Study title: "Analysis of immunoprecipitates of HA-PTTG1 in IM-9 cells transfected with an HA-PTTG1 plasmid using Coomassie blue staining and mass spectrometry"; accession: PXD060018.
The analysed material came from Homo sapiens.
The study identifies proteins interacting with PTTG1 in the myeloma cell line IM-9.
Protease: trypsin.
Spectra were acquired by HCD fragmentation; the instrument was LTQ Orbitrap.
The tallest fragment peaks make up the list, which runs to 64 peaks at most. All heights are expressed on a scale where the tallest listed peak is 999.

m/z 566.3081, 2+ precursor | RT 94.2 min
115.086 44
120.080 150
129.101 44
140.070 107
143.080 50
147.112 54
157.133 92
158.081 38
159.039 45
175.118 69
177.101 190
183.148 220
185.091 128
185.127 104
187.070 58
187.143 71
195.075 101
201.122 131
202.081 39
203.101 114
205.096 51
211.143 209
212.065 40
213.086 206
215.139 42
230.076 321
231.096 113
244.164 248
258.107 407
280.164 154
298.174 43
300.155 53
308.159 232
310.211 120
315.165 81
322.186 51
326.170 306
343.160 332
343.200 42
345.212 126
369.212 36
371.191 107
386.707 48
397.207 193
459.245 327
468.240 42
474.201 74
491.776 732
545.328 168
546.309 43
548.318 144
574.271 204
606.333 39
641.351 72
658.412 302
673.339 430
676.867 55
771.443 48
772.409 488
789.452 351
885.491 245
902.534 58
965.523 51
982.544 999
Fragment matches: [(147.112, "y1 +K"), (244.164, "y2 +P"), (345.212, "y3 +T"), (545.328, "y5 +SL"), (658.412, "y6 +I"), (789.452, "y7 +M"), (902.534, "y8 +L"), (159.039, "b1 +(carb)-D"), (230.076, "b2 +A"), (343.160, "b3 +L"), (474.201, "b4 +M"), (129.101, "y1-H2O"), (771.443, "y7-H2O"), (212.065, "b2-H2O"), (202.081, "a2"), (315.165, "a3")]
Candidate peptides:
1) (carb)-DALMISLTPK [80%]
Precursor neutral mass: 1130.602 Da